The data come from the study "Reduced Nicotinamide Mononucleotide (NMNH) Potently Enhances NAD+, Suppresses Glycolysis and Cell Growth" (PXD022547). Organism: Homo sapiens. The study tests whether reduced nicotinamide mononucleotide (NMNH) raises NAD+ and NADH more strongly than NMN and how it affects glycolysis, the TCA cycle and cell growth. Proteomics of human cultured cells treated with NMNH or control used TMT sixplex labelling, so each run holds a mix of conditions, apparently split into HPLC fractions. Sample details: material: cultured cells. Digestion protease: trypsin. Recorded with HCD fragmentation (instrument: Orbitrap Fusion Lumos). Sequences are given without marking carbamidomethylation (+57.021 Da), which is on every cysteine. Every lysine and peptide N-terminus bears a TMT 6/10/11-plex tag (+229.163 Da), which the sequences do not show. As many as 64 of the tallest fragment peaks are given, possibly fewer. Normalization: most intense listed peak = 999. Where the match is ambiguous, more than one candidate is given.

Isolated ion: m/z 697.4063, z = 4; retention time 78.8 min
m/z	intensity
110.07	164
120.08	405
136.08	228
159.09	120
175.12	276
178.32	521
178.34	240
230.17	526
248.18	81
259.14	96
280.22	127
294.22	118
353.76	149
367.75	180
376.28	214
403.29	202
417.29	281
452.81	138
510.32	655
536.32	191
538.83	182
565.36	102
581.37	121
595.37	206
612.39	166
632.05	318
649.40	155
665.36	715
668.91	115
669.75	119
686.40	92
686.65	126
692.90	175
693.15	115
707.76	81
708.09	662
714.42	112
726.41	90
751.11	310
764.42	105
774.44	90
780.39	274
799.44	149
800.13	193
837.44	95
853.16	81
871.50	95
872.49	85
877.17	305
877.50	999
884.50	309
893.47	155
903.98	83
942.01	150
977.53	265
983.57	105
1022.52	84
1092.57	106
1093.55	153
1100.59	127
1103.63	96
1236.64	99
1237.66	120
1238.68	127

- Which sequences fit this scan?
  KFVADGIFKAELN[+0.9840]EFLTR
Confidence: 99%

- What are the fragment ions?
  {"y1": 175.12, "y4": 536.32, "y5": 665.36, "y6": 780.39, "y7": 893.47, "y8": 1022.52, "y9": 1093.55, "y11^2+": 799.44, "y13^2+": 884.50, "y14^2+": 942.01, "y15^2+": 977.53, "y17^2+": 1100.59, "b1^2+": 294.22, "b2^2+": 367.75, "b3^2+": 417.29, "b4^2+": 452.81, "b5^2+": 510.32, "b6^2+": 538.83, "b7^2+": 595.37, "b8^2+": 668.91, "b9^3+": 565.36, "b11^3+": 632.05, "b12^3+": 669.75, "b13^3+": 708.09, "b14^3+": 751.11, "b15^3+": 800.13, "b17^3+": 871.50, "y2-NH3": 259.14, "precursor-H2O^4+": 692.90, "precursor-NH3^4+": 693.15, "immonium F": 120.08, "whole tag": 230.17}

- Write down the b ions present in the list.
  b1, b2, b3, b4, b5, b6, b7, b8, b9, b11, b12, b13, b14, b15 and b17.

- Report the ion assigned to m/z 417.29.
  Peak at m/z 417.29, assigned b3^2+: the first 3 residues (KFV), charge 2+.

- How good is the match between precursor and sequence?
  The theoretical m/z is 697.4069, which gives an error of -0.9 ppm.

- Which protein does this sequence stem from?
  Small ribosomal subunit protein uS3 (RPS3, P23396), residues 10 to 27.